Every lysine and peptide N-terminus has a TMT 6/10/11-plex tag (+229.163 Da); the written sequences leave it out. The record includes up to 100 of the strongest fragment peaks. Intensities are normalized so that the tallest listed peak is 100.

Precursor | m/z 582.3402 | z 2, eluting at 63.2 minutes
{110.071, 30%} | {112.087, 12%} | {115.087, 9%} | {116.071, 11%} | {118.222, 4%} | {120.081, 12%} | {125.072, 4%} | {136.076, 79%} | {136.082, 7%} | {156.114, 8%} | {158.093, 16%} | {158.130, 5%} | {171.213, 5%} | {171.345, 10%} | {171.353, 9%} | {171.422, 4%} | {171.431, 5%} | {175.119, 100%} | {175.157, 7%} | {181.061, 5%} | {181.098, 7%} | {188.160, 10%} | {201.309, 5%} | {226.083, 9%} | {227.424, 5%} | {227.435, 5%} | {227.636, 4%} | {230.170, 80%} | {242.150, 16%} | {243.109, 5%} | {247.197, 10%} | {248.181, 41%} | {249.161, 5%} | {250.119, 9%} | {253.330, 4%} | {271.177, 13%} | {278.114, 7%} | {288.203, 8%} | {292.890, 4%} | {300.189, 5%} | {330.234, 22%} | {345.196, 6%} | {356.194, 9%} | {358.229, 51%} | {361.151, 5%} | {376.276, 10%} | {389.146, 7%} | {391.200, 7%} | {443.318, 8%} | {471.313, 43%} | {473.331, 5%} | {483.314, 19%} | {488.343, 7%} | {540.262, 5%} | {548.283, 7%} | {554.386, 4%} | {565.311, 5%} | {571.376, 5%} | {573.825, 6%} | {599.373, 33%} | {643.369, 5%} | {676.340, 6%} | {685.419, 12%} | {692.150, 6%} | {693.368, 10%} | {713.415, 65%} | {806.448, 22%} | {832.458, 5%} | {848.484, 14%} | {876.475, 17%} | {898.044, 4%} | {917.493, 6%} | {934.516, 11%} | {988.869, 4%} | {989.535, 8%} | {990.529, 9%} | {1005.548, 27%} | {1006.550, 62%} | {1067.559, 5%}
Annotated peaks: 175.12 y1, 288.20 y2, 565.31 y4, 693.37 y5, 806.45 y6, 358.23 b1, 471.31 b2, 599.37 b3, 713.42 b4, 876.48 b5, 158.09 y1-NH3, 271.18 y2-NH3, 548.28 y4-NH3, 676.34 y5-NH3, 330.23 a1, 443.32 a2, 571.38 a3, 685.42 a4, 848.48 a5, 573.83 prec-NH3^2, 242.15 int LQ, 243.11 int QN, 250.12 int NY-CO, 278.11 int NY, 356.19 int LQN, 391.20 int NYL, 112.09 imm R-NH3, 136.08 imm Y, 230.17 cleaved tag
Proposed peptides:
- QLQNYLR (very high)
Error: -0.3 ppm; Matched intensity: 60%; Bonds covered: 6 of 6; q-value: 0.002; Organism: Homo sapiens; Measured neutral mass: 1162.666 Da; Order not fixed by the main ion series: none

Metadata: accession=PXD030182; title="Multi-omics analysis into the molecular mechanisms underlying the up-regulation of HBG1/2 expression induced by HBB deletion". This one is from Homo sapiens. Enzyme: trypsin. Spectra were acquired by HCD fragmentation; the instrument was LTQ Orbitrap.